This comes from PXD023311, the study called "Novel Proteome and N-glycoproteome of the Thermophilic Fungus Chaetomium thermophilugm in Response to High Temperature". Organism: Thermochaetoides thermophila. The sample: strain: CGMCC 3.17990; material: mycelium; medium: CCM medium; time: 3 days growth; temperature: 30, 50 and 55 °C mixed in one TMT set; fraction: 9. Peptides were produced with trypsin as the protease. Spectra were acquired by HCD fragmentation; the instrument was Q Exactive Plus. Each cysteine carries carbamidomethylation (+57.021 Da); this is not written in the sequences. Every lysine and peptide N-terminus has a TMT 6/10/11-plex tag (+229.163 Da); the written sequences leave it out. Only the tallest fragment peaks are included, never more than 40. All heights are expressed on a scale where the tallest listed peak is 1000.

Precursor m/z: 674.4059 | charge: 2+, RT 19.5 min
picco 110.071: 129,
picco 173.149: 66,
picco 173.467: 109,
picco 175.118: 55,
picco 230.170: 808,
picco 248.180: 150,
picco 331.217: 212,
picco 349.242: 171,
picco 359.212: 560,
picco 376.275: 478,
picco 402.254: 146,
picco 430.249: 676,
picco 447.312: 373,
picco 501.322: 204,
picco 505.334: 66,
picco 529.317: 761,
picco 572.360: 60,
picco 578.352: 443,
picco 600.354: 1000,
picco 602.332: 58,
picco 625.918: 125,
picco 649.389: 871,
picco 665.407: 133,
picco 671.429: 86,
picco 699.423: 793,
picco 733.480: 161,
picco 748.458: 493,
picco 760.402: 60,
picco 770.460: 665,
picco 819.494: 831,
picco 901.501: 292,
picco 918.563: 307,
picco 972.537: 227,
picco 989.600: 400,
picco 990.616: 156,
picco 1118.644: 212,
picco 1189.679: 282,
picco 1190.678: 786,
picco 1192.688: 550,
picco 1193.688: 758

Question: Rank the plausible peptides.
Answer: EAVAVAMAK
Confidence in the match: 99%

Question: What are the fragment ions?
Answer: 376.275 -> y1, 447.312 -> y2, 578.352 -> y3, 649.389 -> y4, 748.458 -> y5, 819.494 -> y6, 918.563 -> y7, 989.600 -> y8, 359.212 -> b1, 430.249 -> b2, 529.317 -> b3, 600.354 -> b4, 699.423 -> b5, 770.460 -> b6, 901.501 -> b7, 972.537 -> b8, 331.217 -> a1, 402.254 -> a2, 501.322 -> a3, 572.360 -> a4, 671.429 -> a5, 665.407 -> p-H2O 2+, 230.170 -> cleaved tag

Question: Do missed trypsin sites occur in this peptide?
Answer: None.

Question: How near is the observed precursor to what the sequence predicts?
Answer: That is an error of -1.9 ppm, since the calculated m/z is 674.4072.

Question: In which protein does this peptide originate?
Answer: Uncharacterized protein (CTHT_0001800, G0RZ59, Chaetomium thermophilum), residues 380 to 388.

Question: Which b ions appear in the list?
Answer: b1, b2, b3, b4, b5, b6, b7 and b8.